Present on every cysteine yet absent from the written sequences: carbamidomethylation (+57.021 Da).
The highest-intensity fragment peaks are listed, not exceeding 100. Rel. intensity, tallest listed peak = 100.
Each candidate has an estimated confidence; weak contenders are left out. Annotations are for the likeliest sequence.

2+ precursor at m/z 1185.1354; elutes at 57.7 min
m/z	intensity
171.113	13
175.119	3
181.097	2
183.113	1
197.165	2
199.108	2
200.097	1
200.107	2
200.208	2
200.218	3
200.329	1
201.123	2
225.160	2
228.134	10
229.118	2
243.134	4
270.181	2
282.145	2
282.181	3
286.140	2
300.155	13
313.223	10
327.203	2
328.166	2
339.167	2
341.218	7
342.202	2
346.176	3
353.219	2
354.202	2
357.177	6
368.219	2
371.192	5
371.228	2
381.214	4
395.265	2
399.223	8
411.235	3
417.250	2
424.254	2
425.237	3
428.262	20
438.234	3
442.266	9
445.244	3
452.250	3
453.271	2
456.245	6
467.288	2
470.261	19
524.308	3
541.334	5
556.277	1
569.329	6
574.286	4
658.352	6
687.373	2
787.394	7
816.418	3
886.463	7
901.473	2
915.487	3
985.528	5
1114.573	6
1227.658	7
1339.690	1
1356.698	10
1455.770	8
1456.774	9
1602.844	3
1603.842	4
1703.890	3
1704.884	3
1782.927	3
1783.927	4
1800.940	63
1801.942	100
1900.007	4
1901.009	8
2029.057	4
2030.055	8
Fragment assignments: 171.113 = b2, 175.119 = y1, 181.097 = internal-PT-H2O, 199.108 = internal-PT, 201.123 = internal-EV-CO, 228.134 = b3, 229.118 = internal-EV, 243.134 = internal-IE, 270.181 = internal-VGI, 282.145 = internal-GIE-H2O, 300.155 = internal-GIE, 313.223 = a4, 328.166 = internal-PTF-H2O, 341.218 = b4, 342.202 = internal-IEV, 346.176 = internal-PTF, 399.223 = internal-VGIE, 411.235 = y4-NH3, 428.262 = y4, 442.266 = a5, 445.244 = internal-VPTF, 452.250 = b5-H2O, 470.261 = b5, 541.334 = a6, 569.329 = b6, 574.286 = internal-PTFVE, 658.352 = y6, 687.373 = internal-PTFVEL, 787.394 = y7, 886.463 = y8, 985.528 = y9, 1114.573 = y10, 1227.658 = y11, 1356.698 = y12, 1455.770 = y13, 1456.774 = y13 13C, 1602.844 = y14, 1603.842 = y14 13C, 1703.890 = y15, 1704.884 = y15 13C, 1782.927 = y16-H2O, 1783.927 = y16-NH3, 1800.940 = y16, 1801.942 = y16 13C, 1900.007 = y17, 1901.009 = y17 13C, 2029.057 = y18, 2030.055 = y18 13C
Top hit: AVGIEVPTFVELEVVETEPGVR
Estimated confidence: high
Alternatives: none close
Mods: none | Chemical formula: C107H173N25O35 | Calculated monoisotopic mass: 2368.2526 Da | Share of listed intensity explained: 84% | Source protein: Elongation factor P (efp, B5Y8M4) | Position in protein: 120-141 | Species: Coprothermobacter proteolyticus | Measured neutral mass: 2368.256 Da | Stretches of unproven order: A1-V2, T17-E18, P19-V21

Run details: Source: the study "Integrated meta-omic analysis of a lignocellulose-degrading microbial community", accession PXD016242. Experimental condition: organism: SEM1b microbial consortium (Ruminiclostridium thermocellum, Coprothermobacter proteolyticus, Methanothermobacter thermautotrophicus and others); material: cells from culture; medium: spruce cellulose medium; time: 13 h. Protein cleavage by trypsin. Note that the data were acquired on Q Exactive with HCD fragmentation.